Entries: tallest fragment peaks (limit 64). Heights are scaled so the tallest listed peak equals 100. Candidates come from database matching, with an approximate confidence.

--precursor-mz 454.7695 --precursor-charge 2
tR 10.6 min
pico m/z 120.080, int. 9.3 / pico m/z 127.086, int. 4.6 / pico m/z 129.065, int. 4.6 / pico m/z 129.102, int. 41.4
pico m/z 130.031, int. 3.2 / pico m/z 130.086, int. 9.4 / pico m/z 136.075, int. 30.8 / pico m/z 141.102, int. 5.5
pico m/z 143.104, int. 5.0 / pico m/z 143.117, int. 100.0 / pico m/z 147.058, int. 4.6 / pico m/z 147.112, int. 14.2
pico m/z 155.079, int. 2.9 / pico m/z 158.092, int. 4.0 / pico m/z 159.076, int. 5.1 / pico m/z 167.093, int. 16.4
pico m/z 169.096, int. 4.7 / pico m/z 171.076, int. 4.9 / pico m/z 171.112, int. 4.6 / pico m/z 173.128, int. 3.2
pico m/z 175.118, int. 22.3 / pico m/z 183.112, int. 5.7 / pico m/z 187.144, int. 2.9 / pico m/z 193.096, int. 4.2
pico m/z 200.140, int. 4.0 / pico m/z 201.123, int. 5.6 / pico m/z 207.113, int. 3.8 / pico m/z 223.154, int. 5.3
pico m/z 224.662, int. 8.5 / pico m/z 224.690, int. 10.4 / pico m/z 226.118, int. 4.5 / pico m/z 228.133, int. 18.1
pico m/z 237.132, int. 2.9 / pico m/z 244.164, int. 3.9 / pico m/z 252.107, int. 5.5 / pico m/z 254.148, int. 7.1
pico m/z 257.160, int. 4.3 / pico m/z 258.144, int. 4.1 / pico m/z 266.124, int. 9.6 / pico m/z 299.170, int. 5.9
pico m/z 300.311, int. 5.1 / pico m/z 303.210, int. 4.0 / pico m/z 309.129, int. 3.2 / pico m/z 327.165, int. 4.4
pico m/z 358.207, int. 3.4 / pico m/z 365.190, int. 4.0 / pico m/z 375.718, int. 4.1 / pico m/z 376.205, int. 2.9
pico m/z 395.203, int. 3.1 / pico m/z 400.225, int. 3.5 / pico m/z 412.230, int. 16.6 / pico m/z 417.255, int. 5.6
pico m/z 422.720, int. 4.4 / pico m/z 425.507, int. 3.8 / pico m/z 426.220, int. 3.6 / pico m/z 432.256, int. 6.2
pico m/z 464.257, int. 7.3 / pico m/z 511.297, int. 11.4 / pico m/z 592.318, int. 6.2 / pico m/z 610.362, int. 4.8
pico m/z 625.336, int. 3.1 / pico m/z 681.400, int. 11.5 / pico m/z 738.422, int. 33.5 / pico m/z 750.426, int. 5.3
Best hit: (+57.02)-LGAVVHQK
Estimated probability: 0.85
Mods: carbamidomethylation on the N-terminus
Calculated monoisotopic mass: 907.5240 Da
Matched intensity: 55%
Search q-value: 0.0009
Precursor neutral mass: 907.524 Da
Peak identities:
pico m/z 120.080, int. 9.3 = unassigned / pico m/z 127.086, int. 4.6 = unassigned / pico m/z 129.065, int. 4.6 = internal GA / pico m/z 129.102, int. 41.4 = y1-H2O
pico m/z 130.031, int. 3.2 = unassigned / pico m/z 130.086, int. 9.4 = y1-NH3 / pico m/z 136.075, int. 30.8 = unassigned / pico m/z 141.102, int. 5.5 = unassigned
pico m/z 143.104, int. 5.0 = unassigned / pico m/z 143.117, int. 100.0 = a1 / pico m/z 147.058, int. 4.6 = unassigned / pico m/z 147.112, int. 14.2 = y1
pico m/z 155.079, int. 2.9 = unassigned / pico m/z 158.092, int. 4.0 = unassigned / pico m/z 159.076, int. 5.1 = unassigned / pico m/z 167.093, int. 16.4 = unassigned
pico m/z 169.096, int. 4.7 = unassigned / pico m/z 171.076, int. 4.9 = unassigned / pico m/z 171.112, int. 4.6 = b1 / pico m/z 173.128, int. 3.2 = unassigned
pico m/z 175.118, int. 22.3 = unassigned / pico m/z 183.112, int. 5.7 = unassigned / pico m/z 187.144, int. 2.9 = unassigned / pico m/z 193.096, int. 4.2 = unassigned
pico m/z 200.140, int. 4.0 = a2 / pico m/z 201.123, int. 5.6 = unassigned / pico m/z 207.113, int. 3.8 = unassigned / pico m/z 223.154, int. 5.3 = unassigned
pico m/z 224.662, int. 8.5 = unassigned / pico m/z 224.690, int. 10.4 = unassigned / pico m/z 226.118, int. 4.5 = unassigned / pico m/z 228.133, int. 18.1 = b2
pico m/z 237.132, int. 2.9 = internal VH / pico m/z 244.164, int. 3.9 = unassigned / pico m/z 252.107, int. 5.5 = unassigned / pico m/z 254.148, int. 7.1 = unassigned
pico m/z 257.160, int. 4.3 = y2-H2O / pico m/z 258.144, int. 4.1 = y2-NH3 / pico m/z 266.124, int. 9.6 = internal HQ / pico m/z 299.170, int. 5.9 = b3
pico m/z 300.311, int. 5.1 = unassigned / pico m/z 303.210, int. 4.0 = unassigned / pico m/z 309.129, int. 3.2 = unassigned / pico m/z 327.165, int. 4.4 = unassigned
pico m/z 358.207, int. 3.4 = unassigned / pico m/z 365.190, int. 4.0 = internal VHQ / pico m/z 375.718, int. 4.1 = unassigned / pico m/z 376.205, int. 2.9 = unassigned
pico m/z 395.203, int. 3.1 = y3-NH3 / pico m/z 400.225, int. 3.5 = unassigned / pico m/z 412.230, int. 16.6 = y3 / pico m/z 417.255, int. 5.6 = unassigned
pico m/z 422.720, int. 4.4 = unassigned / pico m/z 425.507, int. 3.8 = unassigned / pico m/z 426.220, int. 3.6 = unassigned / pico m/z 432.256, int. 6.2 = unassigned
pico m/z 464.257, int. 7.3 = internal VVHQ / pico m/z 511.297, int. 11.4 = y4 / pico m/z 592.318, int. 6.2 = unassigned / pico m/z 610.362, int. 4.8 = y5
pico m/z 625.336, int. 3.1 = unassigned / pico m/z 681.400, int. 11.5 = y6 / pico m/z 738.422, int. 33.5 = y7 / pico m/z 750.426, int. 5.3 = unassigned

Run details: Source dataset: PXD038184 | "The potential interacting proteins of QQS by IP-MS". Organism of origin: Arabidopsis thaliana. Sample details: material: anthers; time: flower stage 12-15; extract: immunoprecipitate. Proteins were proteolysed with trypsin. Instrument = LTQ; fragmentation = HCD.